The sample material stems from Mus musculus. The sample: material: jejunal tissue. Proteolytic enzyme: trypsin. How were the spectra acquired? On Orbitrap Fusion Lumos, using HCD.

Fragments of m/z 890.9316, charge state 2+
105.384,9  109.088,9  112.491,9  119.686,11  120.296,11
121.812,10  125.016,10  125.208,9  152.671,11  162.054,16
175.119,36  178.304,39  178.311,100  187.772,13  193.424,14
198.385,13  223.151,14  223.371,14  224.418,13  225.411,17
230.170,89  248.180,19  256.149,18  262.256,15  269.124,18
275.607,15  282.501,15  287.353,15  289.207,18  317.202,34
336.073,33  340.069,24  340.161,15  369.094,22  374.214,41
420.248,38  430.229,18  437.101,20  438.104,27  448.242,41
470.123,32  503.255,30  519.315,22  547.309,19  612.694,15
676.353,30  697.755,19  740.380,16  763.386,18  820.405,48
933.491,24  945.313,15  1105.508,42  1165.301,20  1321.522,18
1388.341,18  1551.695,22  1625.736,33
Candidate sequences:
1) (tmt)-SMVESGLSEEEAQR: 99%
Mods: a TMT 6/10/11-plex tag on the N-terminus; Backbone bonds with an ion: 10 of 13; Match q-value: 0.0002; Protein match: NAD-dependent malic enzyme, mitochondrial (Me2, Q99KE1); Location: 326-339; Peptide ends: one end was not made by the enzyme
Peak labels:
y1+: 175.119
tag ion: 230.170
a1+: 289.207
b1+: 317.202
y3+: 374.214
a2+: 420.248
b2-H2O+: 430.229
b2+: 448.242
y4+: 503.255
a3+: 519.315
b3+: 547.309
b4+: 676.353
b5+: 763.386
b6+: 820.405
b7+: 933.491
y10+: 1105.508